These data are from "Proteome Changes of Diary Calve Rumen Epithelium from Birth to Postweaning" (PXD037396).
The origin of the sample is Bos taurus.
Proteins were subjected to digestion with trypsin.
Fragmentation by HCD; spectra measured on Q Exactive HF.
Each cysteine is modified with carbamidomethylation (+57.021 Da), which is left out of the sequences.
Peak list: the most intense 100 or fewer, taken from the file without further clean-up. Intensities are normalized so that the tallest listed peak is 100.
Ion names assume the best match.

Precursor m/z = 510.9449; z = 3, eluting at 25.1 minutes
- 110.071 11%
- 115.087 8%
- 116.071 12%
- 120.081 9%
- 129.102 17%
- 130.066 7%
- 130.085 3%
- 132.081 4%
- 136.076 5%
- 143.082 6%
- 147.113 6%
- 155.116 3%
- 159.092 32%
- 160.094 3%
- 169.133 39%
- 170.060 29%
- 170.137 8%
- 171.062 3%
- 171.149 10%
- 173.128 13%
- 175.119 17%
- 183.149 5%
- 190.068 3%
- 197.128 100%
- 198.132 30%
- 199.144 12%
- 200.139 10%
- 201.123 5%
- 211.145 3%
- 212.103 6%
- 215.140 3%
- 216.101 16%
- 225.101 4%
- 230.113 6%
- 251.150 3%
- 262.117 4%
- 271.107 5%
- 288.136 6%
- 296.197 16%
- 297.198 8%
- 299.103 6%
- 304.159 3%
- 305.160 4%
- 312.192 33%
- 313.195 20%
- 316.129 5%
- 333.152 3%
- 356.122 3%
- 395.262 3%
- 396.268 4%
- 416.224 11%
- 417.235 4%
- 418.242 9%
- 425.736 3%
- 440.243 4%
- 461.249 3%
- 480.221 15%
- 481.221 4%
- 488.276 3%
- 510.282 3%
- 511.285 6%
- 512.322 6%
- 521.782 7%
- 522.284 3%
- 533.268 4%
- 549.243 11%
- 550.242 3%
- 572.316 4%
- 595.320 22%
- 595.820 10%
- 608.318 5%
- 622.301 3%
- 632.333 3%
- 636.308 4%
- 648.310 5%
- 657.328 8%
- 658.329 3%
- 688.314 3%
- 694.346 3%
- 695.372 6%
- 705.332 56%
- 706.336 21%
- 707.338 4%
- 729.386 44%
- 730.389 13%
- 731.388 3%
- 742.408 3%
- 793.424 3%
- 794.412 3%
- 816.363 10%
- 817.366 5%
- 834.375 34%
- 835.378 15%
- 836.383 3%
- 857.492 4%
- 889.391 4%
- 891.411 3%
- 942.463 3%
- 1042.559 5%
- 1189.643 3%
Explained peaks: y1 +R 175.119 | y2 +E 304.159 | b6 729.386 | b7 +K 857.492 | y5-NH3 657.328 | a3 416.224 | immonium W 159.092 | immonium W M+1 160.094 | y5-NH3 M+1 658.329 | b6 M+1 730.389 | b6 M+2 731.388
Call: KWEATLKQIEER (80%)
Measured neutral mass: 1529.813 Da
Likely interfering peptide: WEGVNMER (2+, m/z 510.73): b2 316.129 | y4 549.243 | y5 648.310 | y6 705.332 | y7 834.375